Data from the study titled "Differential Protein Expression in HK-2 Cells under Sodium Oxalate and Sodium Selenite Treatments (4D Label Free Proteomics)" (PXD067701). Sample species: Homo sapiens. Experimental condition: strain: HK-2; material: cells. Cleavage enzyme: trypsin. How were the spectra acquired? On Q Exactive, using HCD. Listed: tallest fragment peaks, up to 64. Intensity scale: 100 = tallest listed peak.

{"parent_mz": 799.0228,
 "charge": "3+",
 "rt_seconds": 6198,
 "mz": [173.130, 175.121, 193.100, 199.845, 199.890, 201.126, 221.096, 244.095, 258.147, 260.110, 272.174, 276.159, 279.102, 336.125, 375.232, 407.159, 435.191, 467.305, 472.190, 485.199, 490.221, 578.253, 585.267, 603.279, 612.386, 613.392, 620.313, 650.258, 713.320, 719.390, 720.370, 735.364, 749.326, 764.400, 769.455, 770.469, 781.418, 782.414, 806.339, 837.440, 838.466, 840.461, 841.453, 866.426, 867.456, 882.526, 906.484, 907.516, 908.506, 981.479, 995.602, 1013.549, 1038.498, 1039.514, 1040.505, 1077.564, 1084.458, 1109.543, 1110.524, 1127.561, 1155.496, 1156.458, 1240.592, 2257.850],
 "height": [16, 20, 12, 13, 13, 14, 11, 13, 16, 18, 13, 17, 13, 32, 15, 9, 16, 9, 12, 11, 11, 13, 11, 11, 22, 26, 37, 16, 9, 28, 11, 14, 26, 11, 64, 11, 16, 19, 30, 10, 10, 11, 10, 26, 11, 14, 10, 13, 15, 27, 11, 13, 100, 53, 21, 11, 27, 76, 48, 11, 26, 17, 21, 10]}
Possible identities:
#1 MQSSSEVGYDAMAGDFVNMVEK 90%
Calculated monoisotopic mass: 2394.0178 Da
Precursor error: +12.0 ppm
Share of listed intensity explained: 44%
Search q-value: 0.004
Protein match: 60 kDa heat shock protein, mitochondrial (HSPD1, P10809)
Taxon: Homo sapiens
Neutral mass: 2394.047 Da
Termini: one end was not made by the enzyme
Assignments: 244.095 -> internal AGD; 258.147 -> y2-H2O; 260.110 -> b2; 276.159 -> y2; 336.125 -> internal GYD; 375.232 -> y3; 407.159 -> internal GYDA; 435.191 -> internal VGYD; 603.279 -> y5-NH3; 620.313 -> y5; 650.258 -> b6; 719.390 -> y6; 749.326 -> b7; 806.339 -> b8; 981.479 -> y8; 1038.498 -> y9; 1084.458 -> b10; 1109.543 -> y10; 1155.496 -> b11; 1240.592 -> y11